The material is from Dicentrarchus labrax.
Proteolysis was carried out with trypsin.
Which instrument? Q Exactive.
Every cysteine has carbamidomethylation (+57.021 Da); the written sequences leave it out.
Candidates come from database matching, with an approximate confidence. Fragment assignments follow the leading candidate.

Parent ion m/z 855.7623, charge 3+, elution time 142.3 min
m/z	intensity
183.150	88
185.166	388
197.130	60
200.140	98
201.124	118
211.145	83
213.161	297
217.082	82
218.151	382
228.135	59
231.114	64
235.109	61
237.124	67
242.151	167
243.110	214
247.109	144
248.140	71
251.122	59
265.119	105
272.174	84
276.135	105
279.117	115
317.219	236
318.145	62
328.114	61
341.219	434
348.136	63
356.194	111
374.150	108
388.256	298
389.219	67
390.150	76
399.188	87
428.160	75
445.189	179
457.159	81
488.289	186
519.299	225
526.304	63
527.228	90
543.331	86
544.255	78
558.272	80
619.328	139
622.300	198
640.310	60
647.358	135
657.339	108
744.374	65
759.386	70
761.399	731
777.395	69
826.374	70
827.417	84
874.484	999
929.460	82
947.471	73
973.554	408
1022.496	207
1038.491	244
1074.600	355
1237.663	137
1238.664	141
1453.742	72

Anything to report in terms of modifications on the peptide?
No, nothing to report.

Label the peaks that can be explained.
y2	218.151
y3	317.219
y4	388.256
y5	519.299
y6	647.358
y7	761.399
y8	874.484
y9	973.554
y10	1074.600
y11	1237.663
y13	1453.742
b2	213.161
b3	341.219
b4	488.289
b5	619.328
b7	777.395
y2-H2O	200.140
y2-NH3	201.124
y7-NH3	744.374
b7-H2O	759.386
b9-H2O	947.471
a2	185.166
int. SE	217.082
int. IN	228.135
int. FS	235.109
int. YT-CO	237.124
int. LQ	242.151
int. NQ	243.110
int. YT-H2O	247.109
int. QF-CO	248.140
int. FM-CO	251.122
int. YT	265.119
int. QF	276.135
int. FM	279.117
int. INQ	356.194
int. NQM	374.150
int. LQF	389.219
int. NQMA	445.189
y11 13C	1238.664

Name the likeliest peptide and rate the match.
VLQFMGTSTFSEYTVINQMAVAK (99%)

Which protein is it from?
Enoyl reductase (ER) domain-containing protein (LOC127357745, A0A8P4K828), residues 139 to 161.

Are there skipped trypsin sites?
No.